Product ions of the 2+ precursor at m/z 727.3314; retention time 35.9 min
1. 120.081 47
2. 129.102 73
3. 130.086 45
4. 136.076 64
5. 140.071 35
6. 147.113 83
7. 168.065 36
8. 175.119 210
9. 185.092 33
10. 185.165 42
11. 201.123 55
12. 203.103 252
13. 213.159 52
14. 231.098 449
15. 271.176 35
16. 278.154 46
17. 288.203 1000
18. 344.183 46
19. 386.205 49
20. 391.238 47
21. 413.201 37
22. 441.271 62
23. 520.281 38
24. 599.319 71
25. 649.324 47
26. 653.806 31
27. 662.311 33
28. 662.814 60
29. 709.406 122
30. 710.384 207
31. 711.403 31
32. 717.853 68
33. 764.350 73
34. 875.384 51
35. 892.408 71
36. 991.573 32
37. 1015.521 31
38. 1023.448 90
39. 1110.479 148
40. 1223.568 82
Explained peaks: 147.11 = y1 +K, 278.15 = y2 +M, 391.24 = y3 +L, 520.28 = y4 +E, 649.32 = y5 +E, 764.35 = y6 +D, 892.41 = y7 +Q, 1023.45 = y8 +M, 1110.48 = y9 +S, 1223.57 = y10 +L, 231.10 = b2 +TE, 344.18 = b3 +L, 129.10 = y1-H2O, 130.09 = y1-NH3, 875.38 = y7-NH3, 413.20 = b4-H2O, 203.10 = a2
Peptide: TELSMQDEELMK (prob. 99%)
Modified residues: none
Elemental formula: C59H100N14O24S2
Intensity explained: 41%
Cleavages seen: 10 of 11
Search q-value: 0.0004
From protein: Mitochondrial import inner membrane translocase subunit Tim10 (TIMM10, P62072)
Location: 70-81
Species: Homo sapiens
Residues the ladder does not order: T1-E2

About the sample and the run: The sample was sourced from Homo sapiens. Bacteria cross-linked to magnetic beads infected HBMECs (4 h); cells lysed by needle, bacteria-containing vesicles isolated magnetically, boiled in SDS buffer, SDS-PAGE; LC-MS/MS on Q Exactive HF, Proteome Discoverer. Sample details: strain: HBMEC (human brain microvascular endothelial cells). Protease: trypsin. Fragment spectra were generated by HCD and measured on Q Exactive HF.